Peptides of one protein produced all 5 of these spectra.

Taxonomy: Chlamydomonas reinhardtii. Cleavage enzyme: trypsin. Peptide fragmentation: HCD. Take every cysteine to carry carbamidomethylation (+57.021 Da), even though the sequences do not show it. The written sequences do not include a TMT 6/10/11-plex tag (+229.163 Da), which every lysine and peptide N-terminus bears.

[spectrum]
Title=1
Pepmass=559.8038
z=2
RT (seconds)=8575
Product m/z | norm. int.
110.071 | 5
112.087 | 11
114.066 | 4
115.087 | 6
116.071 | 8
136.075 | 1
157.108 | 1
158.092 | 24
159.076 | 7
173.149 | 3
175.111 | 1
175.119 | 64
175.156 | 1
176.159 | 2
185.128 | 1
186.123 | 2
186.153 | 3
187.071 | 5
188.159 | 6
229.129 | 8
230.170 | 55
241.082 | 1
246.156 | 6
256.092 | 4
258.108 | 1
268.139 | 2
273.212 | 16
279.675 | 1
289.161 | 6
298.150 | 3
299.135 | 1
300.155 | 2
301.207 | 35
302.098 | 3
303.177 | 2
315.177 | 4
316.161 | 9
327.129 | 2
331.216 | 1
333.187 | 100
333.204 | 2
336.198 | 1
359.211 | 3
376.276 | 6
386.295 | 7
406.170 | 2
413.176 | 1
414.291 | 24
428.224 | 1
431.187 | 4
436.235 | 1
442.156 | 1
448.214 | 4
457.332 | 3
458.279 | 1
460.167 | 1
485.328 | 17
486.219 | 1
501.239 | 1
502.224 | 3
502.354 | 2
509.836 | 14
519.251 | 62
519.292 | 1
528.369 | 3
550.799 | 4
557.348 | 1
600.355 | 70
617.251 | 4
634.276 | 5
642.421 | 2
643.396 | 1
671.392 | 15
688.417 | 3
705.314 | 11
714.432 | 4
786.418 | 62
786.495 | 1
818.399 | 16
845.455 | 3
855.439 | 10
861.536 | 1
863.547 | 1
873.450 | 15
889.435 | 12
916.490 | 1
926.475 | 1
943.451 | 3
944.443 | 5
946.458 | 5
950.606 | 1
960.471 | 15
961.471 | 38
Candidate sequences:
1. ALADADSAR: 99%
Identified fragments:
* 175.119 = y1
* 246.156 = y2
* 333.187 = y3
* 448.214 = y4
* 519.251 = y5
* 634.276 = y6
* 705.314 = y7
* 818.399 = y8
* 301.207 = b1
* 414.291 = b2
* 485.328 = b3
* 600.355 = b4
* 671.392 = b5
* 786.418 = b6
* 873.450 = b7
* 157.108 = y1-H2O
* 158.092 = y1-NH3
* 229.129 = y2-NH3
* 315.177 = y3-H2O
* 316.161 = y3-NH3
* 431.187 = y4-NH3
* 501.239 = y5-H2O
* 502.224 = y5-NH3
* 617.251 = y6-NH3
* 855.439 = b7-H2O
* 926.475 = b8-H2O
* 273.212 = a1
* 386.295 = a2
* 457.332 = a3
* 643.396 = a5
* 845.455 = a7
* 550.799 = prec-H2O++
* 159.076 = internal-SA
* 185.128 = internal-LA
* 187.071 = internal-AD
* 258.108 = internal-ADA
* 300.155 = internal-LAD
* 302.098 = internal-DAD
* 112.087 = immonium R-NH3
* 230.170 = tag ion

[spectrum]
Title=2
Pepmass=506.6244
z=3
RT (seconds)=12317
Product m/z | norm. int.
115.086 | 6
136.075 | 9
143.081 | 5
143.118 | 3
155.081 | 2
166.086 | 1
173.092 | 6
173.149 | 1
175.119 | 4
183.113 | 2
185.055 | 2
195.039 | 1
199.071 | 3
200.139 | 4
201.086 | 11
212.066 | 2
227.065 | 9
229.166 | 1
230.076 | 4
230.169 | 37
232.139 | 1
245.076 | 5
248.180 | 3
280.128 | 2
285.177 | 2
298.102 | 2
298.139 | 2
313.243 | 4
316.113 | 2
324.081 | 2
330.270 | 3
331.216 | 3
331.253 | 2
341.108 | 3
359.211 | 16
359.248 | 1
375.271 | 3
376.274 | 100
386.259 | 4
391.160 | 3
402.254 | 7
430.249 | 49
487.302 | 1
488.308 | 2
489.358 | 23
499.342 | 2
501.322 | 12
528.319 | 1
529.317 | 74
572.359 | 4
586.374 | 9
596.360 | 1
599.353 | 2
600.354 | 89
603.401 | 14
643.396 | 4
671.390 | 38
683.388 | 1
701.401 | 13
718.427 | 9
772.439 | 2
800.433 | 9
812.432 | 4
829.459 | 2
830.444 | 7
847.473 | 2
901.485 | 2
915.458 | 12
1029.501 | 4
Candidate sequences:
1. EAVAAEDNLK: 99%
Identified fragments:
* 376.274 = y1
* 489.358 = y2
* 603.401 = y3
* 718.427 = y4
* 847.473 = y5
* 359.211 = b1
* 430.249 = b2
* 529.317 = b3
* 600.354 = b4
* 671.390 = b5
* 800.433 = b6
* 915.458 = b7
* 1029.501 = b8
* 359.248 = y1-NH3
* 586.374 = y3-NH3
* 701.401 = y4-NH3
* 829.459 = y5-H2O
* 830.444 = y5-NH3
* 901.485 = y6-NH3
* 331.216 = a1
* 402.254 = a2
* 501.322 = a3
* 572.359 = a4
* 643.396 = a5
* 772.439 = a6
* 115.086 = internal-AA-CO
* 143.081 = internal-AA
* 173.092 = internal-AE-CO
* 201.086 = internal-AE
* 227.065 = internal-ED-H2O
* 230.076 = internal-DN
* 245.076 = internal-ED
* 298.102 = internal-AED-H2O
* 316.113 = internal-AED
* 230.169 = tag ion

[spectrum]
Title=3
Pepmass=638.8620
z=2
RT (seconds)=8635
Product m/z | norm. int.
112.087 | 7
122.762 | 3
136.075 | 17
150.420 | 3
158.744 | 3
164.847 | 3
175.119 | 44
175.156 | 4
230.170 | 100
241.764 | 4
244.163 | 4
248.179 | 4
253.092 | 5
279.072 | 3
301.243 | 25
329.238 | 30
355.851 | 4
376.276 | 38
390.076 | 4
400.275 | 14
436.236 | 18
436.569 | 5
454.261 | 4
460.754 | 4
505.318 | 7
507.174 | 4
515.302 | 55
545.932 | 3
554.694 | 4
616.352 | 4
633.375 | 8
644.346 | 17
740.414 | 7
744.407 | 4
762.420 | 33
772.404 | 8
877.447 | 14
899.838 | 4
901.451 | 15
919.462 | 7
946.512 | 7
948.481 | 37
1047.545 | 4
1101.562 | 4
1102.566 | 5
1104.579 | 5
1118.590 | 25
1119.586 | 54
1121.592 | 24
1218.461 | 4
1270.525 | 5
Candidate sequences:
1. VADEQEK: 99%
Identified fragments:
* 376.276 = y1
* 505.318 = y2
* 633.375 = y3
* 762.420 = y4
* 877.447 = y5
* 948.481 = y6
* 329.238 = b1
* 400.275 = b2
* 515.302 = b3
* 644.346 = b4
* 772.404 = b5
* 901.451 = b6
* 616.352 = y3-NH3
* 744.407 = y4-H2O
* 301.243 = a1
* 230.170 = tag ion

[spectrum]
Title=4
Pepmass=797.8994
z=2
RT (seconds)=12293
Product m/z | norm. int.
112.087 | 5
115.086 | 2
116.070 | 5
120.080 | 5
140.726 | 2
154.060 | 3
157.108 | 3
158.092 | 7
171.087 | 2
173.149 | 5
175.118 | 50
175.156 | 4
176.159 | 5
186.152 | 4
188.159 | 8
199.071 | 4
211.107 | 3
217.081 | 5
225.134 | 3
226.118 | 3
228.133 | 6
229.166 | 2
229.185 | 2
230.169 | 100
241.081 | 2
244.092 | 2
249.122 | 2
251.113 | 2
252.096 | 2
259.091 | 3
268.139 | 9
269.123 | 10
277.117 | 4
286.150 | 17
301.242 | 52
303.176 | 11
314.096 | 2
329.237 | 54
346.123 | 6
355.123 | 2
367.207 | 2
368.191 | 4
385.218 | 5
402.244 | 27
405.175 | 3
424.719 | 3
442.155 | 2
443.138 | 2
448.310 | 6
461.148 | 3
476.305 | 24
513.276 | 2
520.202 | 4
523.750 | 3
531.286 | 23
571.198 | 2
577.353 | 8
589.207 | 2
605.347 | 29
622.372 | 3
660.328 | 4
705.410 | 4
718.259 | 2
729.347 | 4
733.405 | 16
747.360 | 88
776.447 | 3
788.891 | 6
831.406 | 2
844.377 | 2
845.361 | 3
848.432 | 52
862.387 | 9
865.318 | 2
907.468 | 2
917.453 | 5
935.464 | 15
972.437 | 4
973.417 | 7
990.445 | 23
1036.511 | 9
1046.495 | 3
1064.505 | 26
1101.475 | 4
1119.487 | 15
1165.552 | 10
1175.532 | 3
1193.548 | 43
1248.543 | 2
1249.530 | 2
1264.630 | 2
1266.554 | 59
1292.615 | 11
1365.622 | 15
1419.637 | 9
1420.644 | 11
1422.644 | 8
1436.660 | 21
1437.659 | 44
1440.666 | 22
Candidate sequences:
1. VFEQDSEEVQR: 99%
Identified fragments:
* 175.118 = y1
* 303.176 = y2
* 402.244 = y3
* 531.286 = y4
* 660.328 = y5
* 747.360 = y6
* 862.387 = y7
* 990.445 = y8
* 1119.487 = y9
* 1266.554 = y10
* 329.237 = b1
* 476.305 = b2
* 605.347 = b3
* 733.405 = b4
* 848.432 = b5
* 935.464 = b6
* 1064.505 = b7
* 1193.548 = b8
* 1292.615 = b9
* 157.108 = y1-H2O
* 158.092 = y1-NH3
* 286.150 = y2-NH3
* 385.218 = y3-NH3
* 513.276 = y4-H2O
* 729.347 = y6-H2O
* 844.377 = y7-H2O
* 845.361 = y7-NH3
* 972.437 = y8-H2O
* 973.417 = y8-NH3
* 1101.475 = y9-H2O
* 1248.543 = y10-H2O
* 1249.530 = y10-NH3
* 831.406 = b5-NH3
* 917.453 = b6-H2O
* 1046.495 = b7-H2O
* 1175.532 = b8-H2O
* 301.242 = a1
* 448.310 = a2
* 577.353 = a3
* 705.410 = a4
* 907.468 = a6
* 1036.511 = a7
* 1165.552 = a8
* 788.891 = prec-H2O++
* 199.071 = internal-SE-H2O
* 217.081 = internal-SE
* 228.133 = internal-VQ
* 241.081 = internal-EE-H2O
* 244.092 = internal-QD
* 249.122 = internal-FE-CO
* 259.091 = internal-EE
* 277.117 = internal-FE
* 346.123 = internal-SEE
* 405.175 = internal-FEQ
* 461.148 = internal-DSEE
* 520.202 = internal-FEQD
* 112.087 = immonium R-NH3
* 120.080 = immonium F
* 230.169 = tag ion

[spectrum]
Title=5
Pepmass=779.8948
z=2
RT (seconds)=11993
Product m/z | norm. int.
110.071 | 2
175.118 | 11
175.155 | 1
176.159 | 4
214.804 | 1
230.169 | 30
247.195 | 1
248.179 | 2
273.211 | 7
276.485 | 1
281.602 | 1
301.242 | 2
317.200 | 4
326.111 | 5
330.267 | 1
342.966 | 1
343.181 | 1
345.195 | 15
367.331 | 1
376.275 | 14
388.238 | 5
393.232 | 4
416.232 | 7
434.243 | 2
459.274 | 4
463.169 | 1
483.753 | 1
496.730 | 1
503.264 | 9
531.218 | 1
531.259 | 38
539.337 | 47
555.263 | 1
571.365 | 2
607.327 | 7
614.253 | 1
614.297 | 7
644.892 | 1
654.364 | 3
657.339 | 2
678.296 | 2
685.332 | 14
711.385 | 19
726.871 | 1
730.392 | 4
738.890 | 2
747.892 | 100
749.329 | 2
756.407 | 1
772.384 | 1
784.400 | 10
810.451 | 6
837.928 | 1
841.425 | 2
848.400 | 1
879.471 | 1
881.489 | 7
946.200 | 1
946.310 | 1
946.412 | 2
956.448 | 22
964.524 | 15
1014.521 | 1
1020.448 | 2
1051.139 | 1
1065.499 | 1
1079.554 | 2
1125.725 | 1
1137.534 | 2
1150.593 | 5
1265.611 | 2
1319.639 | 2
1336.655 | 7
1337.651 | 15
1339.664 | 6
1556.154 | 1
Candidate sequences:
1. DADM[Oxidation]AVGDYK: 99%
Identified fragments:
* 376.275 = y1
* 539.337 = y2
* 654.364 = y3
* 711.385 = y4
* 810.451 = y5
* 881.489 = y6
* 345.195 = b1
* 416.232 = b2
* 531.259 = b3
* 678.296 = b4
* 749.329 = b5
* 848.400 = b6
* 1020.448 = b8
* 964.524 = y7-CH4SO
* 1079.554 = y8-CH4SO
* 1150.593 = y9-CH4SO
* 614.297 = b4-CH4SO
* 685.332 = b5-CH4SO
* 784.400 = b6-CH4SO
* 841.425 = b7-CH4SO
* 956.448 = b8-CH4SO
* 317.200 = a1
* 388.238 = a2
* 503.264 = a3
* 747.892 = prec-CH4SO++
* 230.169 = tag ion

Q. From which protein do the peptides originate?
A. Dynein-1-beta heavy chain, flagellar inner arm I1 complex (DHC10, Q9MBF8).